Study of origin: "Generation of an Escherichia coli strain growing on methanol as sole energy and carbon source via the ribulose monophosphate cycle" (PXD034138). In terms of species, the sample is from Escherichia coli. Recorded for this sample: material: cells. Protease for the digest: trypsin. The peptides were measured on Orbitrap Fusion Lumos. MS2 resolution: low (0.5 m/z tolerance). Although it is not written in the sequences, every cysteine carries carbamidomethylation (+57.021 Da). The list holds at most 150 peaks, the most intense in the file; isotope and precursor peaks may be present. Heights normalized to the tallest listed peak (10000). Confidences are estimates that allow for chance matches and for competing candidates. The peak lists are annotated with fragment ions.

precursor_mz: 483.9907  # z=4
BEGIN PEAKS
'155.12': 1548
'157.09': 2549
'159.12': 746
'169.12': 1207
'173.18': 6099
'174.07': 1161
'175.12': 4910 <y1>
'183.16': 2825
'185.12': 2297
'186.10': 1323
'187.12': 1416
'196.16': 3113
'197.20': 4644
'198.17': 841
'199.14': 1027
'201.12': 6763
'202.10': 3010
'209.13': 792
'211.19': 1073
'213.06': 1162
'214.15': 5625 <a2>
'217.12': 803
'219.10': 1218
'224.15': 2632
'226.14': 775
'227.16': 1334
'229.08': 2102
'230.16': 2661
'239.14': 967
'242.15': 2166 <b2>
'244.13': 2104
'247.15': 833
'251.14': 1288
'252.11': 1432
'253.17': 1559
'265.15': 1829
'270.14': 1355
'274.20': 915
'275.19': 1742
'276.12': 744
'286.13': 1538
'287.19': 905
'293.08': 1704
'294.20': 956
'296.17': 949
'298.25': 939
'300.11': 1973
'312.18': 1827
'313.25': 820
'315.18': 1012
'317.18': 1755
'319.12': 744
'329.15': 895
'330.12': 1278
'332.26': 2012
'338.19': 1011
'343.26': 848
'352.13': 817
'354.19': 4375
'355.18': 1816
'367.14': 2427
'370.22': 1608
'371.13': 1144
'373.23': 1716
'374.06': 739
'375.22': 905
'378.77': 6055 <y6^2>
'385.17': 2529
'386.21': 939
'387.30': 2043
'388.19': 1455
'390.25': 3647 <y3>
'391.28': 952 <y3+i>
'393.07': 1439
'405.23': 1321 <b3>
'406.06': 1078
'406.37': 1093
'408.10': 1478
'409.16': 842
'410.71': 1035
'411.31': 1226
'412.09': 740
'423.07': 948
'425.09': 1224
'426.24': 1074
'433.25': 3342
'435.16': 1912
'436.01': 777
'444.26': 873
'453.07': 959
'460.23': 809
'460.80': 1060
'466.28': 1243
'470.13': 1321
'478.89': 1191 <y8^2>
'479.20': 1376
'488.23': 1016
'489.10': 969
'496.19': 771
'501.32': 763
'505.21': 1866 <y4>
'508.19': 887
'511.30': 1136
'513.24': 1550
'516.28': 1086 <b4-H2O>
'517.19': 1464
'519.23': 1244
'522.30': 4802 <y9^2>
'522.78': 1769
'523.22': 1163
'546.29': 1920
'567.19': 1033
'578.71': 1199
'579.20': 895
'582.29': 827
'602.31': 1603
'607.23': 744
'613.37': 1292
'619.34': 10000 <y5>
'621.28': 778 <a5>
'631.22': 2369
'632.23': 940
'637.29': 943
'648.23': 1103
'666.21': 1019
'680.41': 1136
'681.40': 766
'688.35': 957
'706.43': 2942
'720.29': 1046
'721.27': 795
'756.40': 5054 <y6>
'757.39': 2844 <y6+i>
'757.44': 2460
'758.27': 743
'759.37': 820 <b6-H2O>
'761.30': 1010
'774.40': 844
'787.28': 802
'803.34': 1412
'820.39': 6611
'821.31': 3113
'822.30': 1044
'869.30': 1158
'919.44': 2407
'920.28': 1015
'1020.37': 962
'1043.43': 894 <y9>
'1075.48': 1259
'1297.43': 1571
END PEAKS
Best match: QIYEDQLSSLHNDSKR [0.99]
Formula: C81H129N25O30 | Error: -0.0 ppm | Explained intensity: 21% | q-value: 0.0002 | From protein: Sulfate adenylyltransferase subunit 1 (cysN, Q8X7X7) | Location: 53-68 | Precursor neutral mass: 1931.934 Da | Order taken from the database: Q1-I2, E4-L7, S9-L10, S14-K15